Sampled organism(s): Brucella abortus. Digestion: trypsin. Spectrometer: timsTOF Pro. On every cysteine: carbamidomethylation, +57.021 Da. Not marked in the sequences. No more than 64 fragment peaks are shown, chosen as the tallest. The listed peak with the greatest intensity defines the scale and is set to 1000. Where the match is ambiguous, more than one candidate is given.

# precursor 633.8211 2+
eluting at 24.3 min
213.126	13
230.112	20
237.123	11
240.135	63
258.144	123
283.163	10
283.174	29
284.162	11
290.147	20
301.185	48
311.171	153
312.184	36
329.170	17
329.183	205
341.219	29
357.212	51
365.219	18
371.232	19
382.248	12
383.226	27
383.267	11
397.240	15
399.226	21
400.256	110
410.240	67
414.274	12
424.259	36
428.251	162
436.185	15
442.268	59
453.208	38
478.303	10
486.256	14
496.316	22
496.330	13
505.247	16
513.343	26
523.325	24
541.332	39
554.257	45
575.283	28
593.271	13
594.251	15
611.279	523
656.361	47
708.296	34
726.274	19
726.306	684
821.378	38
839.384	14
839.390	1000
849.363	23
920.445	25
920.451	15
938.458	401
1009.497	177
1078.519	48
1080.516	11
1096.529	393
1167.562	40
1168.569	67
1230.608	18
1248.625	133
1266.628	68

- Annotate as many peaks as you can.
    290.15 y2 +DR
  453.21 y3 +Y
  554.26 y4 +T
  611.28 y5 +G
  726.31 y6 +D
  839.39 y7 +L
  938.46 y8 +V
  1009.50 y9 +A
  505.25 y9^2
  1096.53 y10 +S
  1167.56 y11 +A
  258.14 b3 +VAS
  329.18 b4 +A
  428.25 b5 +V
  541.33 b6 +L
  656.36 b7 +D
  436.19 y3-NH3
  593.27 y5-H2O
  594.25 y5-NH3
  708.30 y6-H2O
  821.38 y7-H2O
  920.45 y8-H2O
  1078.52 y10-H2O
  575.28 y11-H2O^2
  240.14 b3-H2O
  311.17 b4-H2O
  410.24 b5-H2O
  523.33 b6-H2O
  301.19 a4
  400.26 a5
  513.34 a6
  1266.63 p
  230.11 internal ASA
  399.23 internal AVLD

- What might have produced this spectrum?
    VASAVLDGTYDR - near certain

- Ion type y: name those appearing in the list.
  y2, y3, y4, y5, y6, y7, y8, y9, y10 and y11.

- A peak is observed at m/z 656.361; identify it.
  The ion observed at m/z 656.361 is b7. It represents the first 7 residues (VASAVLD), charge 1+.